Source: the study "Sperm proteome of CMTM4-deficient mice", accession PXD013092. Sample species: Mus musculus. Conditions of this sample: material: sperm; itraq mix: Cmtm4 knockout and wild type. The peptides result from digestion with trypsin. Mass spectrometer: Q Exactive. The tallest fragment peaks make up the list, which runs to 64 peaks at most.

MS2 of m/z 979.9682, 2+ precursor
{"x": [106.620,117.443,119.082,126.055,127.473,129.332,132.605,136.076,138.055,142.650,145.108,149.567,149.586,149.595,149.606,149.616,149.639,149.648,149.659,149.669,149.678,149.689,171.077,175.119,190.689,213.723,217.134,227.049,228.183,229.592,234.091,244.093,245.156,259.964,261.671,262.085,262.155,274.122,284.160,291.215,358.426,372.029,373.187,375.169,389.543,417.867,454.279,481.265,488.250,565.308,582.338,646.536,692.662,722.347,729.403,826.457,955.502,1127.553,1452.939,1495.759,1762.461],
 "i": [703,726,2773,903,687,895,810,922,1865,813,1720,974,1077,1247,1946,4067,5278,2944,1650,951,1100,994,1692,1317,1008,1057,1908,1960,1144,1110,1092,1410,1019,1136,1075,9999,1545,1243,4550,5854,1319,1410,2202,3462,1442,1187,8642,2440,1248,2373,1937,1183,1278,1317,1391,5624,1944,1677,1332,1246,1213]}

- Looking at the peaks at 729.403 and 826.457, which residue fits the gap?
  Here the gap is 97.054, a match for proline (P) with its residue mass of 97.053.

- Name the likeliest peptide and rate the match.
  TC[Carbamidomethyl]LLNETGDEPFQYK[iTRAQ4plex] (high)

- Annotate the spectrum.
  y1	291.215
y2	454.279
y3	582.338
y4	729.403
y5	826.457
y6	955.502
y8	1127.553
b2	262.085
b3	375.169
b4	488.250
y3-NH3	565.308
a2	234.091
internal PFQ	373.187
Imm-Y	136.076
tag ion	145.108

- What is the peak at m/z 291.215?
  Identity of m/z 291.215: y1 - the last residue (K), charge 1+.

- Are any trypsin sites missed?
  No missed cleavages.

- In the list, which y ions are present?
  y1, y2, y3, y4, y5, y6 and y8.